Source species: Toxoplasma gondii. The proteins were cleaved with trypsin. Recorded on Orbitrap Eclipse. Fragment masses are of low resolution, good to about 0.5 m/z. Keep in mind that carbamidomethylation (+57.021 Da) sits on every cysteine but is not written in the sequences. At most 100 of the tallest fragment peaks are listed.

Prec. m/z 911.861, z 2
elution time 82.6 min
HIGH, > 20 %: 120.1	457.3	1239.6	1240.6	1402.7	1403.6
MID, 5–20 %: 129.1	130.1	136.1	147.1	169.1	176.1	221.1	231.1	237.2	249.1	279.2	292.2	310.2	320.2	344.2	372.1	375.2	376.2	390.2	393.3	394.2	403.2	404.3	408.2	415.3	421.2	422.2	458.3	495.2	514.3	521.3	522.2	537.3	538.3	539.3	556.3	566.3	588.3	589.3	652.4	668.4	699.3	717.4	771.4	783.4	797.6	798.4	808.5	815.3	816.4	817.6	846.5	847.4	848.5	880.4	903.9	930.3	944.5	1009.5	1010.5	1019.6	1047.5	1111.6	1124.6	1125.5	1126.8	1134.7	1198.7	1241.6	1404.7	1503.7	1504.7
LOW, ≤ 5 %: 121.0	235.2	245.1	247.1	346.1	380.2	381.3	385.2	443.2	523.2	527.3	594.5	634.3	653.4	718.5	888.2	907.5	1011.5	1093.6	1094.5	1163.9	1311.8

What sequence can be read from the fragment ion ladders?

Precursor m/z = 911.861, charge = 2+, neutral mass = 1821.707 Da.

Starting from water plus a proton (19.018), the y series reads from the C-terminus:
y1 147.1: +128.1 = K/Q
y2 310.2: +163.1 = Y
y3 457.3: +147.1 = F
y4 588.3: +131.0 = M
y5 717.4: +129.1 = E
y6 846.5: +129.1 = E
y7 1009.5: +163.0 = Y
y8 1124.6: +115.1 = D
y9 1239.6: +115.0 = D
y10 1402.7: +163.1 = Y
y11 1503.7: +101.0 = T
Spacing between the final y ion and MH+: 319.0 = a gap consistent with R + Y

Take a proton (1.007) as the start and read the b series from the N-terminus:
b ion 320.2: +319.2 = a gap consistent with R + Y
b ion 421.2: +101.0 = T

The steps fix [gap 319.2]TYDDYEEMFY(K/Q), where a mass stands for residues that they leave open.

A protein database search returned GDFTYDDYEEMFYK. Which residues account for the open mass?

The gap of 319.2 is GDF, calculated 319.117.
Whole peptide: calculated 1821.708 Da, measured 1821.707.

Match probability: 0.99
Ions assigned: 147.1 [y1], 310.2 [y2], 457.3 [y3], 588.3 [y4], 717.4 [y5], 846.5 [y6], 1009.5 [y7], 1124.6 [y8], 1239.6 [y9], 1402.7 [y10], 1503.7 [y11], 320.2 [b3], 421.2 [b4], 129.1 [y1-H2O], 130.1 [y1-NH3], 403.2 [b4-H2O], 566.3 [b5-H2O], 393.3 [a4], 556.3 [a5], 120.1 [imm. F], 136.1 [imm. Y], 404.3 [b4-H2O+i], 458.3 [y3+i], 589.3 [y4+i], 718.5 [y5+i], 847.4 [y6+i], 1010.5 [y7+i], 1125.5 [y8+i], 1240.6 [y9+i]